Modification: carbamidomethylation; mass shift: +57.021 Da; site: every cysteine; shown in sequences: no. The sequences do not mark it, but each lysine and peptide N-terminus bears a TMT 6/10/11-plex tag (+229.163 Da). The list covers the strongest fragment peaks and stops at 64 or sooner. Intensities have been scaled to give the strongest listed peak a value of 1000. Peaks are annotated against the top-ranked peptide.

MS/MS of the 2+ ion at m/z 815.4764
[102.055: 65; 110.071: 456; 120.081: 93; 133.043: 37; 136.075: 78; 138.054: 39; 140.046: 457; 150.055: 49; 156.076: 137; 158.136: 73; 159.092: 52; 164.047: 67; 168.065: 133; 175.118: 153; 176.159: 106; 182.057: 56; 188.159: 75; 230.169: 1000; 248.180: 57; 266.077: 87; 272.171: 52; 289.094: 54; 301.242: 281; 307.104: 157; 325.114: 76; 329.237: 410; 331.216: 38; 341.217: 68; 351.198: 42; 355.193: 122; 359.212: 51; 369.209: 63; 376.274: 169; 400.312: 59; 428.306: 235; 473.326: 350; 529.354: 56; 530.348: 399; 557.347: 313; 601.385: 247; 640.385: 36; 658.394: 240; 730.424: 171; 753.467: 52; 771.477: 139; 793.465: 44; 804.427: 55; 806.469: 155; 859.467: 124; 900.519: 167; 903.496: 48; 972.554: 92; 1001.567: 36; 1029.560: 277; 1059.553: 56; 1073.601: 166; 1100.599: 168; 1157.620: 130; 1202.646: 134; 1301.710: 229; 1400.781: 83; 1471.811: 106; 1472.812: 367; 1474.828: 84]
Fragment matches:
y1: 376.274
y2: 473.326
y3: 530.348
y4: 601.385
y5: 730.424
y6: 859.467
y7: 972.554
y8: 1073.601
y9: 1202.646
y10: 1301.710
b1: 329.237
b2: 428.306
b3: 557.347
b4: 658.394
b5: 771.477
b6: 900.519
b7: 1029.560
b8: 1100.599
b9: 1157.620
b4-H2O: 640.385
b5-H2O: 753.467
a1: 301.242
a2: 400.312
a3: 529.354
a7: 1001.567
prec-H2O²⁺: 806.469
immonium E: 102.055
cleaved tag: 230.169
First choice: VVETLEEAGPK (very strong)
Modifications: only the fixed ones
Formula: C67[13C]8H126N14[15N]2O23
Source protein: Golgi integral membrane protein 4 (NEMVEDRAFT_v1g243097, A7S603)
Protein positions: 549-559
Protein's organism: Nematostella vectensis
Measured neutral mass: 1628.938 Da

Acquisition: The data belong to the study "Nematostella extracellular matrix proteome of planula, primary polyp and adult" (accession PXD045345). Organism: Nematostella vectensis. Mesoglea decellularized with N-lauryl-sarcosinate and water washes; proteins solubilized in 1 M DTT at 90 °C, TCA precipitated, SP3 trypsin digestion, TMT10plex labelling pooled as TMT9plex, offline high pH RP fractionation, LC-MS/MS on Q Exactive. Experimental condition: material: decellularized mesoglea (extracellular matrix). The digesting enzyme was trypsin. The instrument used was Q Exactive.